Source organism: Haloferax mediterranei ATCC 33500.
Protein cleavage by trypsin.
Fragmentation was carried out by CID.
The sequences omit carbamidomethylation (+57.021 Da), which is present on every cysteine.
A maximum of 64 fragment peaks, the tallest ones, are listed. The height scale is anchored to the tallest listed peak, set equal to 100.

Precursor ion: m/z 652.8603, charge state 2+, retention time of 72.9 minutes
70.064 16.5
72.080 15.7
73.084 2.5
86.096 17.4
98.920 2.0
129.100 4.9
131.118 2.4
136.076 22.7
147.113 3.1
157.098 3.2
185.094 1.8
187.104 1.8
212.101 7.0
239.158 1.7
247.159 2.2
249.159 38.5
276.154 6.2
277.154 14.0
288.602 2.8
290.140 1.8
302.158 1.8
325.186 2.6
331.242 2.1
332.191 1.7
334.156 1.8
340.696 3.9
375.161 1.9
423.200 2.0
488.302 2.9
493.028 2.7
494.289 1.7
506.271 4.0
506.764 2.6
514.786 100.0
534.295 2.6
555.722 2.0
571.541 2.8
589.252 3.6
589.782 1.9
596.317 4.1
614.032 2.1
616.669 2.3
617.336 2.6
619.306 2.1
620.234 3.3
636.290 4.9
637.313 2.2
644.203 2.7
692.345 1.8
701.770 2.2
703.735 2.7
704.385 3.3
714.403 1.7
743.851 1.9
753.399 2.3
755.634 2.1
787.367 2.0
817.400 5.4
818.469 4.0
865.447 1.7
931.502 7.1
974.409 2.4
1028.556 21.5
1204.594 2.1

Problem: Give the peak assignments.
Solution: y1 (147.113), y2 (276.154), y4 (488.302), y6 (704.385), y8 (931.502), y9 (1028.556), y9++ (514.786), y10++ (596.317), b2 (277.154), b7 (817.400), y1-H2O (129.100), y9-NH3++ (506.271), a2 (249.159), PN internal (212.101), PNL internal (325.186), immonium P (70.064), immonium V (72.080), immonium L/I (86.096), immonium Y (136.076), immonium V iso1 (73.084)

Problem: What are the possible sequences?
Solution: LYPNLDTLVEK
Probability correct: 99%